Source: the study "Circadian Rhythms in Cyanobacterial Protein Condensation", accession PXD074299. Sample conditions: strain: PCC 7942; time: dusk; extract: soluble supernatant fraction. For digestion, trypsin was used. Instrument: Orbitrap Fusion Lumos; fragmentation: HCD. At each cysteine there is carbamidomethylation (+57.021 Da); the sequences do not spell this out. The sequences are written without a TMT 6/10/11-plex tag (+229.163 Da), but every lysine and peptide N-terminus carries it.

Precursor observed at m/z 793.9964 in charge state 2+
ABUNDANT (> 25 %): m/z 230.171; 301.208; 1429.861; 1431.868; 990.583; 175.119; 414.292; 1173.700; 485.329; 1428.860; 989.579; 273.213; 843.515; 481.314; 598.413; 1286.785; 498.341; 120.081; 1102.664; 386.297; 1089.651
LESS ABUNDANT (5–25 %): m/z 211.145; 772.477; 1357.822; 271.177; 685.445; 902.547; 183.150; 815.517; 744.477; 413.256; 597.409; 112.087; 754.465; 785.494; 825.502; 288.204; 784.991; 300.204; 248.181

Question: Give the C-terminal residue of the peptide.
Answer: Arginine, R.

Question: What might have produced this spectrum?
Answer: AIALSSAFVPLIR
Confidence in the match: 99%

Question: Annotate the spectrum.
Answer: 230.171: tag ion, 301.208: b1, 990.583: b8, 175.119: y1, 414.292: b2, 1173.700: y11, 485.329: b3, 989.579: y9, 273.213: a1, 843.515: b7, 481.314: y4-NH3, 598.413: b4, 1286.785: y12, 498.341: y4, 120.081: imm. F, 1102.664: y10, 386.297: a2, 1089.651: b9, 211.145: int. PL, 772.477: b6, 271.177: y2-NH3, 685.445: b5, 902.547: y8, 183.150: int. PL-CO, 815.517: y7, 744.477: y6, 597.409: y5, 112.087: imm. R-NH3, 754.465: b6-H2O, 785.494: precursor-H2O++ isotope, 825.502: b7-H2O, 288.204: y2, 784.991: precursor-H2O++

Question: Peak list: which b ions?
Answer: b1, b2, b3, b4, b5, b6, b7, b8 and b9.